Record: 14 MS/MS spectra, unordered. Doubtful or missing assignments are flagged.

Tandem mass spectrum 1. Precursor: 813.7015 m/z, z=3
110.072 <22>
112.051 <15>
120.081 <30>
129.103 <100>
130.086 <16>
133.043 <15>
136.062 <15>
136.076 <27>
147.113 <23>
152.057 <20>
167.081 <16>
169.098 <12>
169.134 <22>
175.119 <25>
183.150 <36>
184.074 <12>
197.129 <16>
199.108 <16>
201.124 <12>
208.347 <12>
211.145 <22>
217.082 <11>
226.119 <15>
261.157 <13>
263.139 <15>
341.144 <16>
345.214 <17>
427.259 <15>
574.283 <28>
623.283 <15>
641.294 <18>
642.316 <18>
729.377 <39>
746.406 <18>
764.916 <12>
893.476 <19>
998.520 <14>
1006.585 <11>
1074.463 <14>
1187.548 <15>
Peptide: LDTPTM(+15.99)PST(+79.97)PLLDDDPDQLEK picked at isotope +2 [very weak]; alternatively LDT(+79.97)PTM(+15.99)PSTPLLDDDPDQLEK picked at isotope +2 [very weak]; alternatively LDTPTM(+15.99)PS(+79.97)TPLLDDDPDQLEK picked at isotope +2 [very weak]; alternatively LDTPT(+79.97)M(+15.99)PSTPLLDDDPDQLEK picked at isotope +2 [very weak]
Neutral mass: 2438.083 Da (M+2 peak)
Peak annotations, assuming the first:
- 147.11: y1
- 729.38: y6
- 1074.46: y9
- 1187.55: y10
- 129.10: y1-H2O
- 130.09: y1-NH3
- 642.32: y11-NH3++
- 201.12: a2

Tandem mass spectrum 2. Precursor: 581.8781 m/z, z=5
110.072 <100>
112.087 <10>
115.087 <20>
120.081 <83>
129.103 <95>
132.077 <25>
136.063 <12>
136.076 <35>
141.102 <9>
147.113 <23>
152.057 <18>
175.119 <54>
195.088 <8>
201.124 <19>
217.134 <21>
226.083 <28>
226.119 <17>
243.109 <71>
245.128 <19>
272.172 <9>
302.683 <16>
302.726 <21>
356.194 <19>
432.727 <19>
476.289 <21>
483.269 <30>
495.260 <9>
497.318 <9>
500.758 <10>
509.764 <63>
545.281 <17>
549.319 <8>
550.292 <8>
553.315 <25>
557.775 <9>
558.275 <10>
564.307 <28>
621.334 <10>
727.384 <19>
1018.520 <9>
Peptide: NQIPTDGHATPTGS(+79.97)PFIAPGHGHGTVTR picked at isotope +2 [weak]; alternatively NQIPTDGHAT(+79.97)PTGSPFIAPGHGHGTVTR picked at isotope +2 [very weak]; alternatively NQIPTDGHATPT(+79.97)GSPFIAPGHGHGTVTR picked at isotope +2 [very weak]
Neutral mass: 2904.354 Da (M+2 peak)
Peak annotations, assuming the first:
- 175.12: y1
- 476.29: y4
- 727.38: y7
- 432.73: y8++
- 1018.52: y10
- 509.76: y10++
- 545.28: y11++
- 243.11: b2
- 356.19: b3
- 500.76: y10-H2O++
- 226.08: b2-NH3
- 557.78: b11-H2O++
- 195.09: internal GH
- 201.12: internal TV
- 217.13: internal PF-CO
- 226.12: internal APG
- 245.13: internal PF
- 110.07: imm. H
- 112.09: imm. R-NH3
- 120.08: imm. F
- 558.28: b11-H2O++ isotope

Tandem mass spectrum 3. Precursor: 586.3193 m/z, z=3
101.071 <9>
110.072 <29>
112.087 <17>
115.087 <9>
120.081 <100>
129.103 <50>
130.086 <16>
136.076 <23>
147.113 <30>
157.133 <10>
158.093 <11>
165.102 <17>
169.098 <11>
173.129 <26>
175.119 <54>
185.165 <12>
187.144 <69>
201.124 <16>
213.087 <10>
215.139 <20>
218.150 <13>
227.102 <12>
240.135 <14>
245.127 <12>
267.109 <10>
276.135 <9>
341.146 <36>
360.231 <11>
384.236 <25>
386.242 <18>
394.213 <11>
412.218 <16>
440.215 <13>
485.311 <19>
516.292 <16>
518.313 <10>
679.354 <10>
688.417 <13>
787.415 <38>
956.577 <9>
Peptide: DKAPKTEAPVLSASQSK [very weak]; alternatively KGISLSLAQY(+79.97)QNLLK picked at isotope +1 [very weak]
Neutral mass: 1755.936 Da
Peak annotations, assuming the first:
- 147.11: y1
- 412.22: b4
- 129.10: y1-H2O
- 130.09: y1-NH3
- 227.10: b2-NH3
- 394.21: b4-H2O
- 101.07: imm. Q

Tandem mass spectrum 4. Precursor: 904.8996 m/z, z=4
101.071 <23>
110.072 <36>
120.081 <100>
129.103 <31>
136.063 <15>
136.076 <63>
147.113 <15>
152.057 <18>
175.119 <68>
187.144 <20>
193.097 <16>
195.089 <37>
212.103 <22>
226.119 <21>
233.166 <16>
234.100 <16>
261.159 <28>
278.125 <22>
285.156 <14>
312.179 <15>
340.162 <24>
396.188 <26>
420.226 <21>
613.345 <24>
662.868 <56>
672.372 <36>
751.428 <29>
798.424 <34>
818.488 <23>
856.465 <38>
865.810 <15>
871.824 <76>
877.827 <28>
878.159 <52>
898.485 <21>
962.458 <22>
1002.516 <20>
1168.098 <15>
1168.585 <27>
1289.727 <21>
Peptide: GGLGYQPN(+0.98)QYGM(+15.99)S(+79.97)PQAPHGYASSPAGFGQSTLHR picked at isotope +1 [very weak]; alternatively GGLGYQPNQYGM(+15.99)S(+79.97)PQ(+0.98)APHGYASSPAGFGQSTLHR picked at isotope +1 [very weak]; alternatively GGLGYQPNQYGM(+15.99)S(+79.97)PQAPHGYASSPAGFGQSTLHR picked at isotope +2 [very weak]; alternatively GGLGYQ(+0.98)PNQYGM(+15.99)S(+79.97)PQAPHGYASSPAGFGQSTLHR picked at isotope +1 [very weak]
Neutral mass: 3615.569 Da (M+1 peak)
Peak annotations, assuming the first:
- 175.12: y1
- 312.18: y2
- 613.35: y5
- 798.42: y7
- 1002.52: y9
- 285.16: b4
- 962.46: y19-NH3++
- 226.12: internal PAG
- 101.07: imm. Q
- 110.07: imm. H
- 120.08: imm. F
- 136.08: imm. Y

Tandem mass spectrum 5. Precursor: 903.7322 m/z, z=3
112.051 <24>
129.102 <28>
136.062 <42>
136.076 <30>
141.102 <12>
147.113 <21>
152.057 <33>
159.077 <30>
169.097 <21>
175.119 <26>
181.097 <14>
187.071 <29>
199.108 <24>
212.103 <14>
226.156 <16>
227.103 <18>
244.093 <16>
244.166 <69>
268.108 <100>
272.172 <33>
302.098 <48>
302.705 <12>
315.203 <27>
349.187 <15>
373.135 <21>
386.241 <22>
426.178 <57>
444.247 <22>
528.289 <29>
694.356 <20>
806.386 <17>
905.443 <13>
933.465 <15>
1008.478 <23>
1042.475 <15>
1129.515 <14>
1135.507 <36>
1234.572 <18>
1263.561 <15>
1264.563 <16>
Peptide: no reliable match
Neutral mass: 2708.175 Da

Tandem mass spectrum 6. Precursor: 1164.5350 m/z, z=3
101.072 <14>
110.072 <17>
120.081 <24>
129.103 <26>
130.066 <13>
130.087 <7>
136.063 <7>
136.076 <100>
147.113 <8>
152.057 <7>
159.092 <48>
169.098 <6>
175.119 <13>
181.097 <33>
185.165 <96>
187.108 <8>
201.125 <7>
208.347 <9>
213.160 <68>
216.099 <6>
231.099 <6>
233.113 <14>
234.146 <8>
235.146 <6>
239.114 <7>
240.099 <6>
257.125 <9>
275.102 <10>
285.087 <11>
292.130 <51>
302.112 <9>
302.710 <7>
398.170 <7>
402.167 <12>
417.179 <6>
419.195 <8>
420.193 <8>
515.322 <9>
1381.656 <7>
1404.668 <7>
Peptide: IVYQQSAFAALS(+79.97)PKEEEDERELVETEWDV picked at isotope +1 [weak]
Neutral mass: 3490.583 Da (M+1 peak)
Peak annotations:
- 233.11: y2
- 419.20: y3
- 1404.67: y11
- 213.16: b2
- 185.17: a2
- 216.10: internal QS
- 231.10: internal ET
- 257.13: internal QQ
- 292.13: internal YQ
- 302.11: internal WD
- 417.18: internal TEW
- 101.07: imm. Q
- 120.08: imm. F
- 136.08: imm. Y
- 159.09: imm. W

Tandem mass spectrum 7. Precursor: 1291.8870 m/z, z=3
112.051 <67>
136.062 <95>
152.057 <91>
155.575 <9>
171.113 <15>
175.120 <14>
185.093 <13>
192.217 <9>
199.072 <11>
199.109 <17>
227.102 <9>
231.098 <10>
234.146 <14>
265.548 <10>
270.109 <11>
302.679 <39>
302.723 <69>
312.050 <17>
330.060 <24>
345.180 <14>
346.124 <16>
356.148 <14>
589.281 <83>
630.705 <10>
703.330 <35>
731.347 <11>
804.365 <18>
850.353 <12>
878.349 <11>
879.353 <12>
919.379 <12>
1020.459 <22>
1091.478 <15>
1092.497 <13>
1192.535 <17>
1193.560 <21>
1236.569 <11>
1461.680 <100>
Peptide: TDGPSS(+79.97)PRPGTATGAEASEETETTPTATATDTNPEESK picked at isotope +2 [very weak]; alternatively TDGPS(+79.97)SPRPGTATGAEASEETETTPTATATDTNPEESK picked at isotope +2 [very weak]; alternatively TDGPSSPRPGTATGAEASEETETT(+79.97)PTATATDTNPEESK picked at isotope +2 [very weak]
Neutral mass: 3872.639 Da (M+2 peak)
Peak annotations, assuming the first:
- 234.15: y2
- 589.28: y5
- 703.33: y6
- 804.37: y7
- 1020.46: y9
- 1091.48: y10
- 1192.54: y11
- 1461.68: y14
- 731.35: y14++
- 878.35: b8
- 345.18: y3-H2O
- 199.07: b2-H2O
- 850.35: a8
- 270.11: internal DGP
- 346.12: internal SEE
- 356.15: internal PEE
- 879.35: b8 isotope

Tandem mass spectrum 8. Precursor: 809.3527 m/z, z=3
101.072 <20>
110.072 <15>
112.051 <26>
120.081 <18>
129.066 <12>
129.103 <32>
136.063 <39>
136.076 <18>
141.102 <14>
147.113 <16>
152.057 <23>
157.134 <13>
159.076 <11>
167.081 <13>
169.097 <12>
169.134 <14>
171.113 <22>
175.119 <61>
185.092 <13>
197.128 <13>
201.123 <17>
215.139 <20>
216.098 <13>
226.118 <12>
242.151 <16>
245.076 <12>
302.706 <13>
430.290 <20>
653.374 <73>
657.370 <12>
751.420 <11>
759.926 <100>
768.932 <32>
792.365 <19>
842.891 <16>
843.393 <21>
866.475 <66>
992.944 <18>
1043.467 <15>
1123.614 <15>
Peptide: GAITGNETASNYGS(+79.97)FDNTDVRR picked at isotope +1 [very weak]; alternatively GAITGNETAS(+79.97)NYGSFDNTDVRR picked at isotope +1 [very weak]; alternatively GAITGNETASNYGSFDNT(+79.97)DVRR picked at isotope +1 [very weak]
Neutral mass: 2425.036 Da (M+1 peak)
Peak annotations, assuming the first:
- 175.12: y1
- 430.29: y3
- 129.07: b2
- 242.15: b3
- 792.37: y14-H3PO4++
- 842.89: y15-H3PO4++
- 992.94: y18-H3PO4++
- 1043.47: y19-H3PO4++
- 101.07: a2
- 120.08: imm. F
- 136.08: imm. Y
- 843.39: y15-H3PO4++ isotope

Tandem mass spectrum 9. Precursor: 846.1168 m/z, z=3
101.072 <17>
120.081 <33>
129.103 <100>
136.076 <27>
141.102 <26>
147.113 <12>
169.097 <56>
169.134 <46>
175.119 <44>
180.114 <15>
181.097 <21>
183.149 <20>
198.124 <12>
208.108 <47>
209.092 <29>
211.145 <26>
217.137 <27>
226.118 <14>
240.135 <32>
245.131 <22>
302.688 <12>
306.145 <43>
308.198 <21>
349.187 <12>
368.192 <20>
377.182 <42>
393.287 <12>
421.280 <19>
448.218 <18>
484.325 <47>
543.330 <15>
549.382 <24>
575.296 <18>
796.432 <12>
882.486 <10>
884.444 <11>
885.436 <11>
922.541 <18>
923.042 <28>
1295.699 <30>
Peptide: QPPAAQPPLIKPTSTLENS(+79.97)PVIR picked at isotope +2 [strong]
PTMs: phosphorylation on S19
Neutral mass: 2535.329 Da (M+2 peak)
Residues the ladder does not order: Q1-P2, P3-S19, P20-I22
Peak annotations:
- 175.12: y1
- 484.33: y4
- 226.12: b2
- 796.43: y7-H3PO4
- 1295.70: y12-H3PO4
- 922.54: y17-H3PO4++
- 208.11: b2-H2O
- 209.09: b2-NH3
- 306.15: b3-NH3
- 377.18: b4-NH3
- 448.22: b5-NH3
- 575.30: b6-H2O
- 882.49: b9-H2O
- 101.07: a1
- 198.12: a2
- 240.14: internal PAA
- 308.20: internal PPL
- 368.19: internal PAAQ
- 421.28: internal PPLI
- 923.04: y17-H3PO4++ isotope

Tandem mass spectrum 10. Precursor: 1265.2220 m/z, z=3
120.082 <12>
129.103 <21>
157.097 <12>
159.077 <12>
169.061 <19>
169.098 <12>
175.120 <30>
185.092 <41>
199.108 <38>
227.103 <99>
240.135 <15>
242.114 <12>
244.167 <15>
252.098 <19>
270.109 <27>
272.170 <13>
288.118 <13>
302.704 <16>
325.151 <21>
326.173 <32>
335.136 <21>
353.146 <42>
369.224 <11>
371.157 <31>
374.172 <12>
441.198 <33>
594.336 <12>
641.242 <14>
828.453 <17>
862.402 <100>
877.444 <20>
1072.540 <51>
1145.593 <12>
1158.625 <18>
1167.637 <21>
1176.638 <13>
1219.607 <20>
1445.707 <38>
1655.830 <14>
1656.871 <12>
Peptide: no reliable match
Neutral mass: 3792.644 Da

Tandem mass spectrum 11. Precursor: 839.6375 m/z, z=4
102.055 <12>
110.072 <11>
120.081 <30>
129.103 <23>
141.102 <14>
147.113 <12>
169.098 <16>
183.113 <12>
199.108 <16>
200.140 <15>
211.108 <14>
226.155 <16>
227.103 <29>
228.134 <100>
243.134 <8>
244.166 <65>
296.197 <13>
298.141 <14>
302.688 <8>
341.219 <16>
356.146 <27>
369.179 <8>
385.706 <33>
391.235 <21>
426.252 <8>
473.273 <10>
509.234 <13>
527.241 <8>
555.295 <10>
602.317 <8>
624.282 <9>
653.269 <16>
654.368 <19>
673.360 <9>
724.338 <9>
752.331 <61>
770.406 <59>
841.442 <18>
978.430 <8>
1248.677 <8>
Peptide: RSS(+79.97)LEVPEEAGSAISHPADGNSNGAAPAEAGTPK picked at isotope +1 [weak]; alternatively RS(+79.97)SLEVPEEAGSAISHPADGNSNGAAPAEAGTPK picked at isotope +1 [weak]; alternatively RS(+79.97)SLEVPEEAGSAISHPADGNSN(+0.98)GAAPAEAGTPK [very weak]
Neutral mass: 3354.521 Da (M+1 peak)
Peak annotations, assuming the first:
- 147.11: y1
- 244.17: y2
- 473.27: y5
- 602.32: y6
- 770.41: y8
- 385.71: y8++
- 841.44: y9
- 653.27: b5
- 752.33: b6
- 978.43: b8
- 129.10: y1-H2O
- 226.16: y2-H2O
- 228.13: y5-H2O++
- 555.30: b5-H3PO4
- 724.34: a6
- 141.10: internal PA-CO
- 169.10: internal PA
- 199.11: internal TP
- 227.10: internal PE
- 243.13: internal LE
- 298.14: internal PAE
- 356.15: internal PEE
- 369.18: internal APAE
- 102.06: imm. E
- 110.07: imm. H

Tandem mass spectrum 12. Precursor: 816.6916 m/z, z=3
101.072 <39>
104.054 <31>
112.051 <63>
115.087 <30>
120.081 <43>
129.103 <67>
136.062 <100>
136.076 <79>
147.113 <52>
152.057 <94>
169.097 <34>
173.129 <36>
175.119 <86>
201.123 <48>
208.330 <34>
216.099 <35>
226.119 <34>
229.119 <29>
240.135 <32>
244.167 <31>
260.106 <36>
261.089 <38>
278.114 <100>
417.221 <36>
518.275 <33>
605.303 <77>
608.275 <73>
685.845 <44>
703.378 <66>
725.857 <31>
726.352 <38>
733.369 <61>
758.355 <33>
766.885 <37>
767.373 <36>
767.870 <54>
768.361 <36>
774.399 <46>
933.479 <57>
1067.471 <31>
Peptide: unknown
Neutral mass: 2447.053 Da

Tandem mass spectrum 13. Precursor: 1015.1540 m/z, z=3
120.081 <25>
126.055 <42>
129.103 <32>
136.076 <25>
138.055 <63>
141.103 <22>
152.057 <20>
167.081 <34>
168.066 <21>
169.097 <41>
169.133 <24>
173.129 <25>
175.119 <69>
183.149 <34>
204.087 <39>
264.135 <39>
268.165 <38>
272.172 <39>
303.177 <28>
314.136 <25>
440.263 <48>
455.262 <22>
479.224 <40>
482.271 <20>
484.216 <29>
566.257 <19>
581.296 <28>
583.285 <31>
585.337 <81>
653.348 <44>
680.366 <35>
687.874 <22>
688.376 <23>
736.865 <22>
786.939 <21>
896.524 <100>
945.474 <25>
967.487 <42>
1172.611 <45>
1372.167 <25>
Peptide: DPTPAVVPSNNAVPIPSGT(+79.97)AT(+79.97)PTLPVVDR picked at isotope +1 [weak]; alternatively DPTPAVVPSNNAVPIPS(+79.97)GTAT(+79.97)PTLPVVDR picked at isotope +1 [very weak]; alternatively DPTPAVVPSNNAVPIPS(+79.97)GT(+79.97)ATPTLPVVDR picked at isotope +1 [very weak]
Neutral mass: 3042.440 Da (M+1 peak)
Peak annotations, assuming the first:
- 175.12: y1
- 585.34: y5
- 896.52: y8
- 314.14: b3
- 581.30: b6
- 680.37: b7
- 736.87: y14-H3PO4++
- 268.17: internal PAV
- 484.22: internal PSNNA
- 583.29: internal PSNNAV

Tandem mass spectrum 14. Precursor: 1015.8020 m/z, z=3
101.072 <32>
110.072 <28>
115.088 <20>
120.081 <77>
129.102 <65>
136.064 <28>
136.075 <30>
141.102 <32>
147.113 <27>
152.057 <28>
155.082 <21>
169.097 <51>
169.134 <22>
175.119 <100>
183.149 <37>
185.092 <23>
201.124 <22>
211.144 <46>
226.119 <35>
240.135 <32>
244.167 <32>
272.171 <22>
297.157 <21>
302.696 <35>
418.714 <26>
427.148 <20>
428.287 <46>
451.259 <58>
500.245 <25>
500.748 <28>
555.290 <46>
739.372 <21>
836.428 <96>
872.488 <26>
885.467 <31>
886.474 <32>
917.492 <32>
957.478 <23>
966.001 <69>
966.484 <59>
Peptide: DS(+79.97)NVGTIIIDSPAVDQGPFSDPPSPPADR picked at isotope +1 [very weak]; alternatively DSNVGT(+79.97)IIIDSPAVDQGPFSDPPSPPADR picked at isotope +1 [very weak]
Neutral mass: 3044.384 Da (M+1 peak)
Peak annotations, assuming the first:
- 175.12: y1
- 555.29: y5
- 739.37: y7
- 836.43: y8
- 418.71: y8++
- 101.07: imm. Q
- 120.08: imm. F

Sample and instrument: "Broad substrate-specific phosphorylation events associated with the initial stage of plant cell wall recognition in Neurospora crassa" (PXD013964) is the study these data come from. Organism(s): Neurospora crassa. Protease for the digest: trypsin. Data were collected on Q Exactive.